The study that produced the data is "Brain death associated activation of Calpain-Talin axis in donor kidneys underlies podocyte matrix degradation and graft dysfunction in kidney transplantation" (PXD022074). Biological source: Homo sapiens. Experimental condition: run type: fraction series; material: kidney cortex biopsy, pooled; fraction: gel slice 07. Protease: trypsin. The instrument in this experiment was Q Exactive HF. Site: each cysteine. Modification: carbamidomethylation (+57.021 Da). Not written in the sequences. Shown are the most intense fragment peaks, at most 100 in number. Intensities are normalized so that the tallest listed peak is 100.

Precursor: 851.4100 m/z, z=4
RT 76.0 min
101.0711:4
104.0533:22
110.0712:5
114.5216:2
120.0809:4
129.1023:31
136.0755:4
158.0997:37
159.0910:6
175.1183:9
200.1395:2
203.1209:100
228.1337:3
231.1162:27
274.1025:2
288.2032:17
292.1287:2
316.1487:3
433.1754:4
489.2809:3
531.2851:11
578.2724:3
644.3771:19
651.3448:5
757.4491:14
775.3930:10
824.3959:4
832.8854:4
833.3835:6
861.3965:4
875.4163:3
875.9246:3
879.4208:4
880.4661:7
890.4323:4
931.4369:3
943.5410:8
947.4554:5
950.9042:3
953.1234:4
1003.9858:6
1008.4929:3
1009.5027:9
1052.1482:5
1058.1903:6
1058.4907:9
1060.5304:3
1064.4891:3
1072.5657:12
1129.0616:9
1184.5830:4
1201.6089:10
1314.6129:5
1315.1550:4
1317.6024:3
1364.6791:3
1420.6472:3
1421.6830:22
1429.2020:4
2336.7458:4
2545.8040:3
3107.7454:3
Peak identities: 175.1183 y1 +R, 288.2032 y2 +I, 531.2851 y4 +NE, 644.3771 y5 +L, 757.4491 y6 +L, 943.5410 y7 +W, 1072.5657 y8 +E, 1201.6089 y9 +E, 1364.6791 y10 +Y, 1421.6830 y11 +G, 775.3930 y12++ +K, 1003.9858 y16++, 1060.5304 y17++ +L, 1129.0616 y18++ +H, 1429.2020 y23++, 953.1234 y23+++, 1058.1903 y26+++ +SDI, 231.1162 b2 +MV, 433.1754 b4 +SD, 1184.5830 y9-NH3, 1420.6472 y23-NH3++, 203.1209 a2, 200.1395 internal IN-CO, 228.1337 internal IN, 316.1487 internal SDI, 101.0711 Q immonium, 104.0533 M immonium, 110.0712 H immonium, 136.0755 Y immonium, 159.0910 W immonium
Match: MVSDINN[Deamidated]GWQHLEQAEKGYEEWLLNEIR
Probability correct: 55%
Alternative assignments: MVSDINNGWQHLEQAEKGYEEWLLNEIR via the M+1 peak - 30%; MVSDIN[Deamidated]NGWQHLEQAEKGYEEWLLNEIR - 10%